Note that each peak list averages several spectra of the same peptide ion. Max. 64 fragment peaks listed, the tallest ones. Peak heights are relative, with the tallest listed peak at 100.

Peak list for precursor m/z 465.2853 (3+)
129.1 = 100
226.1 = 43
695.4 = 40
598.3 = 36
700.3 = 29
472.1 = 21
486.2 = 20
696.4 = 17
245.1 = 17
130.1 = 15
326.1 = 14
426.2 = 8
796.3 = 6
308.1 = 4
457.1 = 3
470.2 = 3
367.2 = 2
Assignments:
129.1 → y(1)-H2O
226.1 → y(2)-H2O
598.3 → y(5)
695.4 → y(6)
696.4 → y(6) 13C
796.3 → b(7)
Rank 1: KVNELDPLLKPK
Certainty: 60%

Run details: The sample originates from Zea mays. Fragmentation was carried out by HCD. The fragment scans are low resolution (about ±0.5 m/z).